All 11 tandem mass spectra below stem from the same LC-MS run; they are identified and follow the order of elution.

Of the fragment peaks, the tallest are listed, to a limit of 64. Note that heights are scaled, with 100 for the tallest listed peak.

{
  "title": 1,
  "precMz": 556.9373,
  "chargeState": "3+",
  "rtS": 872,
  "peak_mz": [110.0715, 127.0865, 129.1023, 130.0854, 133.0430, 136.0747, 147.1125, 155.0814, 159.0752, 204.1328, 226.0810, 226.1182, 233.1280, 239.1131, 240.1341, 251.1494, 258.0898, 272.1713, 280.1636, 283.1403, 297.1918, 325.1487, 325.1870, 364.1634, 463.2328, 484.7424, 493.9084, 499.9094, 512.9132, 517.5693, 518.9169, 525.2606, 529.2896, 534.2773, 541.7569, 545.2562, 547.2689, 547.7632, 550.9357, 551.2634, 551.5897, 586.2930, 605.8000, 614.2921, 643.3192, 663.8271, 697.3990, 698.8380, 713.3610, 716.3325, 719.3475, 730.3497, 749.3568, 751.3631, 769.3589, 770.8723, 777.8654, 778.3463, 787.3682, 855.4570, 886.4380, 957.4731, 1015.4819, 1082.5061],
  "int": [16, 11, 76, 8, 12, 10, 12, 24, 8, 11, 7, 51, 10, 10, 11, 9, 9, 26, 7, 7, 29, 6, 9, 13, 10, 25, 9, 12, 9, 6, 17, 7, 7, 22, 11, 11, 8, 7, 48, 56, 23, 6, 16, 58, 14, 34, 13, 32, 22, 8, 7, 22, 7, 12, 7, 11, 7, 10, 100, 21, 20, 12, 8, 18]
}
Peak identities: immonium H = 110.07, immonium C(cam) = 133.04, b2-H2O = 226.08, b3-H2O = 325.15, y9^2+ = 484.74, y10^2+ = 534.28, prec-H2O^3+ = 550.94, prec-NH3^3+ = 551.26, y11^2+ = 614.29, y12^2+ = 663.83, y13^2+ = 713.36, y14^2+ = 770.87
Interpretation: QDVVC(cam)VGGSHQGRNR
Estimated confidence: 0.90
Theoretical neutral mass: 1667.7910 Da
Residues whose order the peaks leave open: G7-R15

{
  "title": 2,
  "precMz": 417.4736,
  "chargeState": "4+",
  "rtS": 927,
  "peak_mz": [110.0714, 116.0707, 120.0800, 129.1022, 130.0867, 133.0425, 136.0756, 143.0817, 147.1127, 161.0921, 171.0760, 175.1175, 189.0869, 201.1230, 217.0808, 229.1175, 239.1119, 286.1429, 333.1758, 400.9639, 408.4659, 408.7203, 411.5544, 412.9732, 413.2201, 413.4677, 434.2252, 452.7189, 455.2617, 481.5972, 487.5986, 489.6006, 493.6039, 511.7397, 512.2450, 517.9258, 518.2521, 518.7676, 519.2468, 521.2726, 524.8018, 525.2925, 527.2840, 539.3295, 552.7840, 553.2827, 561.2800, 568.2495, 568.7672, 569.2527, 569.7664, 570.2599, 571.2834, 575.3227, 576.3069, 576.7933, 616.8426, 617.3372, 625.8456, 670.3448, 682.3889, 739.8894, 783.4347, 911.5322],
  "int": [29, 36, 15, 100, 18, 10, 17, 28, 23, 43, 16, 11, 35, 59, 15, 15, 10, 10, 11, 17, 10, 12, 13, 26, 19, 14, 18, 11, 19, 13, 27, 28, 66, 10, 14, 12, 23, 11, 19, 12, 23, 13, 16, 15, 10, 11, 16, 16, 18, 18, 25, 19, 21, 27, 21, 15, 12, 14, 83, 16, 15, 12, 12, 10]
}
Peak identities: immonium H = 110.07, y1-H2O = 129.10, y1-NH3 = 130.09, y1 = 147.11, a2 = 161.09, b2-H2O = 171.08, b2 = 189.09, internal-DL-CO = 201.12, internal-TD = 217.08, internal-DL = 229.12, internal-TH = 239.11, y5^2+ = 286.14, y3 = 333.18, prec-H2O^4+ = 412.97, prec-NH3^4+ = 413.22, prec-NH3^4+ isotope = 413.47, y4 = 434.23, y12^3+ = 455.26, y13^3+ = 493.60, y9^2+ = 524.80, y14^3+ = 527.28, y5 = 571.28, y10^2+ = 575.32, y11-H2O^2+ = 616.84, b11^2+ = 617.34, y11^2+ = 625.85, y6 = 670.34, y12^2+ = 682.39, y7 = 783.43, y8 = 911.53
Interpretation: STDLTTHKIVHTGEK
Estimated confidence: 0.99
Theoretical neutral mass: 1665.8686 Da
Residues whose order the peaks leave open: G13-E14

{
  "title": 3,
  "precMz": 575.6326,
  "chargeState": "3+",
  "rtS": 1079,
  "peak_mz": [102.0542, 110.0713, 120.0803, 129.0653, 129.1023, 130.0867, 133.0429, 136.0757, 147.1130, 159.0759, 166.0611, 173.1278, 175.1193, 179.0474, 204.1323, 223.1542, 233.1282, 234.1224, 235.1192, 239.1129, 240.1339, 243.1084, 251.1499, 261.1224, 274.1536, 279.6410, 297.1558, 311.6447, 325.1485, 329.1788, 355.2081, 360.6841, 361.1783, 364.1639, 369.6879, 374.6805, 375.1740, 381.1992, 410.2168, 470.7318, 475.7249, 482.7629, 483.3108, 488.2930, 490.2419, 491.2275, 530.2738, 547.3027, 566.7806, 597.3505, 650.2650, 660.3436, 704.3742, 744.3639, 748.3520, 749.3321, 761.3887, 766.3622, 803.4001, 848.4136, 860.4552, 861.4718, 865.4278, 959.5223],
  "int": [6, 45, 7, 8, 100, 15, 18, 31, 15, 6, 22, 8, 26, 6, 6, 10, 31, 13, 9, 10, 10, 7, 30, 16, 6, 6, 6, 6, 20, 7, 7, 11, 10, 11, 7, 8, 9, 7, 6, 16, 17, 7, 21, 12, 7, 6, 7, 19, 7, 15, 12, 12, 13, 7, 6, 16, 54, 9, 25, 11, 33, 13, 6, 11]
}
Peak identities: immonium E = 102.05, immonium H = 110.07, immonium C(cam) = 133.04, y1 = 175.12, b2-H2O = 239.11, b5-H2O^2+ = 325.15, b6-H2O^2+ = 374.68, b6-NH3^2+ = 375.17, y7^2+ = 381.20, b8^2+ = 482.76, y4 = 488.29, b4-NH3 = 490.24, b5-NH3 = 650.27, y6 = 704.37, y7-NH3 = 744.36, b6-H2O = 748.35, b6-NH3 = 749.33, y7 = 761.39, b6 = 766.36, b7-NH3 = 848.41, y8 = 860.46, b7 = 865.43, y9 = 959.52
Interpretation: QQLHC(cam)VVVGSENAKR
Estimated confidence: 0.90
Theoretical neutral mass: 1723.8788 Da
Residues whose order the peaks leave open: Q1-V6, S10-E11, N12-K14

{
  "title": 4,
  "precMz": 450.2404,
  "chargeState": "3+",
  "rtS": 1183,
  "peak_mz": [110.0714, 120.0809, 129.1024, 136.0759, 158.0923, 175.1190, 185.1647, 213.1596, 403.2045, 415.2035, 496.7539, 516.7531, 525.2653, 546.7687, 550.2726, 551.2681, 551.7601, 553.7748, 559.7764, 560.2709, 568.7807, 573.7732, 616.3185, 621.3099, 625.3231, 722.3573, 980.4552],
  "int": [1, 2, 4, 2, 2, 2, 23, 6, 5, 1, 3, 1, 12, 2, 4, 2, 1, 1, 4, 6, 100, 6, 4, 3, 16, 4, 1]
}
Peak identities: immonium F = 120.08, y1-NH3 = 158.09, y1 = 175.12, a2 = 185.16, b2 = 213.16, y5 = 403.20, y11^2+ = 496.75, y12-NH3^2+ = 516.75, y12^2+ = 525.27, y6 = 550.27, y13-H2O^2+ = 559.78, y13-NH3^2+ = 560.27, y13^2+ = 568.78, y14-H2O^2+ = 616.32, y7 = 621.31, y14^2+ = 625.32, y8 = 722.36
Interpretation: VLSGGGRTAFGGGGR
Estimated confidence: 0.99
Theoretical neutral mass: 1347.7007 Da
Residues whose order the peaks leave open: G5-R7

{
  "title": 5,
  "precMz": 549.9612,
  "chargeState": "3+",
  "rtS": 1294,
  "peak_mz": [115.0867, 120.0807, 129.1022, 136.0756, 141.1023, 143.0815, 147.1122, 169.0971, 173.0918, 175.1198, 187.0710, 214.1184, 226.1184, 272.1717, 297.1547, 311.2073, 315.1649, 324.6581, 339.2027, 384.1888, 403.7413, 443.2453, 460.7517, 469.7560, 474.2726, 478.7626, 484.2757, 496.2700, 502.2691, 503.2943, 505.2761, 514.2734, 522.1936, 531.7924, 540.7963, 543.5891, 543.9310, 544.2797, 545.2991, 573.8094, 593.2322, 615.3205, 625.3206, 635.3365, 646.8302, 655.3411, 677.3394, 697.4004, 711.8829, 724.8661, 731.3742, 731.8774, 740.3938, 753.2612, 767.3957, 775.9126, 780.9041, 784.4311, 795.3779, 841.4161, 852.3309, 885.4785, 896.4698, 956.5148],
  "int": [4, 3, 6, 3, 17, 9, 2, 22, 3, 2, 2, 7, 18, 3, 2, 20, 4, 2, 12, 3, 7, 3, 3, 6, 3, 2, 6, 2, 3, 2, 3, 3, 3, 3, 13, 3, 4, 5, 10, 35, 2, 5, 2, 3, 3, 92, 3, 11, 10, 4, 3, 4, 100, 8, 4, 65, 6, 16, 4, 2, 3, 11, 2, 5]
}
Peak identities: immonium Y = 136.08, a2 = 141.10, b2 = 169.10, y1 = 175.12, internal-GE = 187.07, b3 = 226.12, y2 = 272.17, a4 = 311.21, b4 = 339.20, y6^2+ = 403.74, a5 = 474.27, b5 = 502.27, y9^2+ = 545.30, y10^2+ = 573.81, y11-NH3^2+ = 646.83, y11^2+ = 655.34, y12^2+ = 711.88, y13-NH3^2+ = 731.88, y13^2+ = 740.39, y14-NH3^2+ = 767.40, y14^2+ = 775.91
Interpretation: PAGIYGPGEQRHLPR
Estimated confidence: 0.99
Theoretical neutral mass: 1646.8641 Da
Residues whose order the peaks leave open: P7-E9, Q10-L13

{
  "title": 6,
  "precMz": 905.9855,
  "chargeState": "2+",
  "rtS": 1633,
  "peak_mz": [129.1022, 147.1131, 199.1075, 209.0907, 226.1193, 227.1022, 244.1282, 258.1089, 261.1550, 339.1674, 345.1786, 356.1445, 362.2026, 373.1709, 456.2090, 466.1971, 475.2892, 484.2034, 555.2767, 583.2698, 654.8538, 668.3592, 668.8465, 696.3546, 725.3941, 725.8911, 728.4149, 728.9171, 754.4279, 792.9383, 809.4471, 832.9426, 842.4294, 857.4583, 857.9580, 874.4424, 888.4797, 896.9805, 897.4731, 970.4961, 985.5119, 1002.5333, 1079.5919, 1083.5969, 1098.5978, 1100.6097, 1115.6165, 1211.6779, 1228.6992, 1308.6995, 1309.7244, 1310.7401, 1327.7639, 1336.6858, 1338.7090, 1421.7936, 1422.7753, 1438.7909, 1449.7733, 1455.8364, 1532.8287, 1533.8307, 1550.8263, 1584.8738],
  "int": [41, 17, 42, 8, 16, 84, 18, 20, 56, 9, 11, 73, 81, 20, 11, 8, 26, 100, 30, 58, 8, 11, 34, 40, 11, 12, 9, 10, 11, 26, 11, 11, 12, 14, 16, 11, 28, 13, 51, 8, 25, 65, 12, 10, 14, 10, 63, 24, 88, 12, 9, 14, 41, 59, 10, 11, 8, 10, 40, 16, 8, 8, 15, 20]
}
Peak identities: y1-H2O = 129.10, y1 = 147.11, a2 = 199.11, b2-H2O = 209.09, b2 = 227.10, y2-NH3 = 244.13, internal-EQ = 258.11, y2 = 261.16, y3-NH3 = 345.18, b3 = 356.14, y3 = 362.20, a4 = 456.21, b4-H2O = 466.20, y4 = 475.29, b4 = 484.20, a5 = 555.28, b5 = 583.27, a6 = 668.36, b11^2+ = 668.85, b6 = 696.35, b12^2+ = 725.39, b12^2+ isotope = 725.89, y12^2+ = 728.41, y12^2+ isotope = 728.92, y13^2+ = 792.94, b7 = 809.45, b14^2+ = 832.94, y14^2+ = 857.46, y14^2+ isotope = 857.96, y7 = 888.48, prec-H2O^2+ = 896.98, prec-NH3^2+ = 897.47, y8-NH3 = 985.51, y8 = 1002.53, b9 = 1079.59, y9-NH3 = 1098.60, y9 = 1115.62, y10-NH3 = 1211.68, y10 = 1228.70, y11-NH3 = 1310.74, y11 = 1327.76, b11 = 1336.69, y12-NH3 = 1438.79, b12 = 1449.77, y12 = 1455.84, b13-H2O = 1532.83, b13-H2O isotope = 1533.83, b13 = 1550.83, y13 = 1584.87
Interpretation: PEEQVLINRQEITNK
Estimated confidence: 0.99
Theoretical neutral mass: 1809.9585 Da
Residues whose order the peaks leave open: Q10-E11

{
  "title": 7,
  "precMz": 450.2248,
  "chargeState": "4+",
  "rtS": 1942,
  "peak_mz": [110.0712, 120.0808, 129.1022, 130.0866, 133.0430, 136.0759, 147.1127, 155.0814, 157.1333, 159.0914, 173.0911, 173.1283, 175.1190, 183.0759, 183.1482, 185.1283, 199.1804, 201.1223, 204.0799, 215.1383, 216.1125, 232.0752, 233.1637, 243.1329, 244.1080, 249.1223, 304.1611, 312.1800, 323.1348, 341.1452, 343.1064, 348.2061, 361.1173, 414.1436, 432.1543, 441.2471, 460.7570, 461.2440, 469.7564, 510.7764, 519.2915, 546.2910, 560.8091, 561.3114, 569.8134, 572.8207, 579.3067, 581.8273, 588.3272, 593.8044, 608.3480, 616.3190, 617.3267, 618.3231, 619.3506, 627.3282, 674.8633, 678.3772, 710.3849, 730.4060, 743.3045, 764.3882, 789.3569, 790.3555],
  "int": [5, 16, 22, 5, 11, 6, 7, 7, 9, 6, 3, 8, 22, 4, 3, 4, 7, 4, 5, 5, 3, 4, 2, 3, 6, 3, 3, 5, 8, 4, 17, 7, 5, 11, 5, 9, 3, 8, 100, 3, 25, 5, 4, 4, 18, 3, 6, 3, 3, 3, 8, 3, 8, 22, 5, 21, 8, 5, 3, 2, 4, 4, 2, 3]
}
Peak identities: immonium H = 110.07, immonium C(cam) = 133.04, internal-AL-CO = 157.13, immonium W = 159.09, a2 = 173.09, internal-TV-CO = 173.13, y1 = 175.12, b2-H2O = 183.08, internal-AL = 185.13, internal-TV = 201.12, internal-AC(cam)-CO = 204.08, internal-GW-CO = 216.11, internal-AC(cam) = 232.08, internal-GW = 244.11, y2 = 312.18, b3-H2O = 343.11, y5^2+ = 348.21, b3 = 361.12, b4-H2O = 414.14, b4 = 432.15, y6^2+ = 441.25, y7-NH3^2+ = 461.24, y7^2+ = 469.76, y8-NH3^2+ = 510.78, y8^2+ = 519.29, y9-H2O^2+ = 560.81, y9-H2O^2+ isotope = 561.31, y9^2+ = 569.81, y4-NH3 = 579.31, y10-H2O^2+ = 618.32, y10^2+ = 627.33, y11-H2O^2+ = 674.86, y5-NH3 = 678.38, y12-H2O^2+ = 710.38, b7-H2O = 743.30
Interpretation: EAC(cam)ALDTVGWVQRHR
Estimated confidence: 0.99
Theoretical neutral mass: 1796.8740 Da
Residues whose order the peaks leave open: E1-C3, V11-R13

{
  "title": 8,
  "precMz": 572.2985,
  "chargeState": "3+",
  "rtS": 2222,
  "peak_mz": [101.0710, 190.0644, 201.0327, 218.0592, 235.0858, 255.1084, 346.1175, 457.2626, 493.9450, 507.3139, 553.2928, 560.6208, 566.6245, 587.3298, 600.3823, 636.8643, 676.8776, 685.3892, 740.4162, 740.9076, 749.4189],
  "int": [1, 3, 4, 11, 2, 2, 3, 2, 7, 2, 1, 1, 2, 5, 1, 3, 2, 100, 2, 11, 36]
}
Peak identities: immonium Q = 101.07, a2 = 190.06, b2 = 218.06, b3 = 346.12, y12^3+ = 457.26, y9^2+ = 507.31, y14^3+ = 553.29, prec-NH3^3+ = 566.62, y10^2+ = 587.33, y5 = 600.38, y11^2+ = 636.86, y12-NH3^2+ = 676.88, y12^2+ = 685.39, y13-H2O^2+ = 740.42, y13-NH3^2+ = 740.91, y13^2+ = 749.42
Interpretation: GC(cam)QPVC(cam)SRGLAQLLR
Estimated confidence: 0.90
Theoretical neutral mass: 1713.8767 Da
Residues whose order the peaks leave open: S7-L10, A11-R15

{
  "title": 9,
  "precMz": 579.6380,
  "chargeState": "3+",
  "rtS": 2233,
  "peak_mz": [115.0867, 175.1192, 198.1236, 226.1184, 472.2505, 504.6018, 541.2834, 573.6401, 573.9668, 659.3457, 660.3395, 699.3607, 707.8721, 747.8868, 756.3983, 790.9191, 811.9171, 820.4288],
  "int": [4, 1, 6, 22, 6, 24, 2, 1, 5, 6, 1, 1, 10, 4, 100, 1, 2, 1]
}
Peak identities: y1 = 175.12, a2 = 198.12, b2 = 226.12, y12^3+ = 472.25, y13^3+ = 504.60, prec-H2O^3+ = 573.64, prec-NH3^3+ = 573.97, y11^2+ = 659.35, y12-NH3^2+ = 699.36, y12^2+ = 707.87, y13-NH3^2+ = 747.89, y13^2+ = 756.40, y14-NH3^2+ = 811.92, y14^2+ = 820.43
Interpretation: PQPPPYWRGPFPAAR
Estimated confidence: 0.90
Theoretical neutral mass: 1735.8947 Da
Residues whose order the peaks leave open: P5-A14

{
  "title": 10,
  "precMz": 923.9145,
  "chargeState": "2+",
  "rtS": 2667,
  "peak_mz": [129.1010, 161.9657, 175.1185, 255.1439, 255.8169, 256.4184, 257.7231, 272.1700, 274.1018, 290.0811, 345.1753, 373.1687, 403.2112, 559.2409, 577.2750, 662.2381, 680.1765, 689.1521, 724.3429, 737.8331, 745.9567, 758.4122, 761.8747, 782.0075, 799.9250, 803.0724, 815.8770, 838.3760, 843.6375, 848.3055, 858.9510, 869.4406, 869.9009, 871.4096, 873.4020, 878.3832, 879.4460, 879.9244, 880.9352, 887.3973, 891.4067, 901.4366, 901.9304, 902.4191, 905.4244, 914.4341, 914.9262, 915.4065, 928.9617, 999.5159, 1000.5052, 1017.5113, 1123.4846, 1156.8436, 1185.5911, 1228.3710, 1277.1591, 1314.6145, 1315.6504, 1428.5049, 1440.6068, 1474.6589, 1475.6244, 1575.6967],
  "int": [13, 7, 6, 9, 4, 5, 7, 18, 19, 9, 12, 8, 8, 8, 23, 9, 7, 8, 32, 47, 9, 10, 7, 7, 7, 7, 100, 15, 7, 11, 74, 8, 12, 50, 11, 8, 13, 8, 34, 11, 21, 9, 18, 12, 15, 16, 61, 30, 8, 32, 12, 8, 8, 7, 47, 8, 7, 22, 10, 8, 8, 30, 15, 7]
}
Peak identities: y1 = 175.12, y2-NH3 = 255.14, y2 = 272.17, b3 = 274.10, internal-C(cam)E = 290.08, a4 = 345.18, b4 = 373.17, y3 = 403.21, y5 = 577.28, b6 = 662.24, y6 = 724.34, y11^2+ = 737.83, y13^2+ = 815.88, y7 = 871.41, prec-NH3^2+ = 915.41, y8 = 999.52, b9 = 1123.48, y9 = 1185.59, y10 = 1314.61, y11 = 1474.66
Interpretation: TDGVC(cam)EWKFFSSMPR
Estimated confidence: 0.99
Theoretical neutral mass: 1845.8178 Da
Residues whose order the peaks leave open: T1-D2

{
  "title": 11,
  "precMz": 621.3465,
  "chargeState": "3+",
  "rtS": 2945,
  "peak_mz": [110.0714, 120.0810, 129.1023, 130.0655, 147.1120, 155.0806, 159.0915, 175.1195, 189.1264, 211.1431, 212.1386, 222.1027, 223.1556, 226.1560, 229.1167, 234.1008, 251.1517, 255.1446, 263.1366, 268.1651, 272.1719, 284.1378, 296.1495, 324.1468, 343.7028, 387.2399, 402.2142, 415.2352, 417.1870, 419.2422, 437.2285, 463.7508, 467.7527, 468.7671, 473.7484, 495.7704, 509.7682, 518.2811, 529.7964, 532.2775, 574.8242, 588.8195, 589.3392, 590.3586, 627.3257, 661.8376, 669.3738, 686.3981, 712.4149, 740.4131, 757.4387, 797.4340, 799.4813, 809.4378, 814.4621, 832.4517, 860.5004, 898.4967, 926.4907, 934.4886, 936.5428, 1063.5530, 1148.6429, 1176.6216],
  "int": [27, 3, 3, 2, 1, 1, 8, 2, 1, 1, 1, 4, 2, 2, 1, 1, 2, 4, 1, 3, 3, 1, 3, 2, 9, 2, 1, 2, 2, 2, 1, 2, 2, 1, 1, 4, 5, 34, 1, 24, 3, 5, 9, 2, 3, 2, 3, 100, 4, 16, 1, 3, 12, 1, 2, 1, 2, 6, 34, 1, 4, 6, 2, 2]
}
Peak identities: immonium H = 110.07, immonium F = 120.08, internal-PG = 155.08, immonium W = 159.09, y1 = 175.12, internal-PL = 211.14, internal-HL-CO = 223.16, internal-HL = 251.15, y2-NH3 = 255.14, internal-LPG = 268.17, y2 = 272.17, internal-WH-CO = 296.15, internal-WH = 324.15, y6^2+ = 343.70, y3-NH3 = 402.21, internal-PGLF = 415.24, b3 = 417.19, y3 = 419.24, internal-IWH = 437.23, b7^2+ = 463.75, y8^2+ = 468.77, b8^2+ = 532.28, b9^2+ = 588.82, y5 = 589.34, b5 = 627.33, y6-NH3 = 669.37, y6 = 686.40, a6 = 712.41, b6 = 740.41, y7 = 799.48, a7 = 898.50, b7 = 926.49, y8 = 936.54, b8 = 1063.55, a9 = 1148.64, b9 = 1176.62
Interpretation: MERPLIWHLPGLFPR
Estimated confidence: 0.99
Theoretical neutral mass: 1861.0185 Da
Residues whose order the peaks leave open: M1-R3, P4-L5, G11-L12

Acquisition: Sample details: run type: standard. Fragmentation type: HCD. Sample: chemically synthesised peptides.